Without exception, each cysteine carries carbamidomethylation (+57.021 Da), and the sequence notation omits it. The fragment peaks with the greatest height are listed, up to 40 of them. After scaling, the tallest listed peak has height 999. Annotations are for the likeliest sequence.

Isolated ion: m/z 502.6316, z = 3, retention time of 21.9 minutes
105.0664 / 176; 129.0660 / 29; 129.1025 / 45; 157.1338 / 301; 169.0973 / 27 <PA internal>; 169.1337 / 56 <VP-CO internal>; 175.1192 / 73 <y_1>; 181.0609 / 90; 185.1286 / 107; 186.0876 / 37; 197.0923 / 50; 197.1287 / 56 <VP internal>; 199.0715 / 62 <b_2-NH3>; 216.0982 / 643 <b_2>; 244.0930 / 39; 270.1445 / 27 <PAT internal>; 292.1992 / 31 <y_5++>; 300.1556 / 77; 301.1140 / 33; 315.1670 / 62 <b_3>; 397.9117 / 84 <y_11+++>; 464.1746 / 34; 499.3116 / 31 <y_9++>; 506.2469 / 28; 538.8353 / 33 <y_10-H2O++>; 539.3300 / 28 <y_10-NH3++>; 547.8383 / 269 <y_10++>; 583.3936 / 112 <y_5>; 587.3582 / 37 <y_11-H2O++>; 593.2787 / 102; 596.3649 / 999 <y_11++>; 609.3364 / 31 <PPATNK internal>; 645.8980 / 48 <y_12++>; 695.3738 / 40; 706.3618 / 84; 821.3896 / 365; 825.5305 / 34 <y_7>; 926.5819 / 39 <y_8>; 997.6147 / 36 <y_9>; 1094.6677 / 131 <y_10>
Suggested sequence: SQVPPATNKPVVLR
Confidence: 99%
PTMs: none
Precursor error: +0.3 ppm
Explained intensity: 64%
Cleavages seen: 8 of 13
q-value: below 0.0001
Protein: 3-hydroxy-5-phosphonooxypentane-2,4-dione thiolase (lsrF, Q7N2D6)
Organism: Photorhabdus laumondii
Residues whose order the peaks leave open: S1-Q2, N8-K9, P10-L13
Apparently also in the isolation window: ALDLSTEEK, charge 2, m/z 503.26; its peaks: b_2 at 185.1286, b_3 at 300.1556, y_4 at 506.2469, y_5 at 593.2787, y_6 at 706.3618, y_7 at 821.3896

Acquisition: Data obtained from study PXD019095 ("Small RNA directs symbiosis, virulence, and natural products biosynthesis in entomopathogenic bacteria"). Species sampled: Photorhabdus laumondii. The peptides come from proteins digested with trypsin. Mass spectrometer: Q Exactive.